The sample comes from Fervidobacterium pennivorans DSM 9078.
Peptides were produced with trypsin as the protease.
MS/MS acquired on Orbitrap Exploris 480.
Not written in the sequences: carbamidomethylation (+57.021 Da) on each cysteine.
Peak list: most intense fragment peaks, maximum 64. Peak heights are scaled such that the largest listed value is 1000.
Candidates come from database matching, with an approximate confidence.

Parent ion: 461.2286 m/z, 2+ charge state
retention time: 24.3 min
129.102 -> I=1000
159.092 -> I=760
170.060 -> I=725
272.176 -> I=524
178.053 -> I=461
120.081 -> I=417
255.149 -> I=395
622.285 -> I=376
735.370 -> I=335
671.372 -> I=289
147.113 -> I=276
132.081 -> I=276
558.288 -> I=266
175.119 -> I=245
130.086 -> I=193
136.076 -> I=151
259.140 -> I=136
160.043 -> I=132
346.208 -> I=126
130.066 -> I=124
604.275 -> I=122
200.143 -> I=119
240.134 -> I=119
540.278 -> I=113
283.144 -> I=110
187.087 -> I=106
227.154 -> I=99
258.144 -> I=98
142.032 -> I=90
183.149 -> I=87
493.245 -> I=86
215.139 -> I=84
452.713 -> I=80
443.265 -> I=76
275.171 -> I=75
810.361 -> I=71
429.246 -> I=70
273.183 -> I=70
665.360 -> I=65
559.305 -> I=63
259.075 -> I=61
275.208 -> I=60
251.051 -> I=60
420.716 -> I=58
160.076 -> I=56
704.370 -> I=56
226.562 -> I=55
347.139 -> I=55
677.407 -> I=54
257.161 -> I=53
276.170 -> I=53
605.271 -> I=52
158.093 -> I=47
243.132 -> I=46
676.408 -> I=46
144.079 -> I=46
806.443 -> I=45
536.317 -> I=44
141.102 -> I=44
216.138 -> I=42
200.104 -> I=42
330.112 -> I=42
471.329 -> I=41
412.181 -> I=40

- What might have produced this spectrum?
  WIEM(ox)AQK
How sure: near certain
Other contenders: none

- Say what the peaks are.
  {"y1-H2O": 129.102, "y1-NH3": 130.086, "y1": 147.113, "imm W": 159.092, "y2-H2O": 257.161, "y2-NH3": 258.144, "a2": 272.176, "y2": 275.171, "y3": 346.208, "M(ox)AQ internal": 347.139, "y4-CH4SO": 429.246, "parent-NH3++": 452.713, "y4": 493.245, "y5-CH4SO": 558.288, "y5-H2O": 604.275, "y5": 622.285, "y6-CH4SO": 671.372, "y6": 735.370}

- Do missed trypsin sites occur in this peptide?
  None present.

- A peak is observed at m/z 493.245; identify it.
  The ion observed at m/z 493.245 is y4. It represents the last 4 residues (MAQK), charge 1+.

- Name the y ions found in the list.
  y1, y2, y3, y4, y5 and y6.

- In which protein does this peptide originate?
  Urocanate hydratase (hutU, H9UEG2), residues 386 to 392.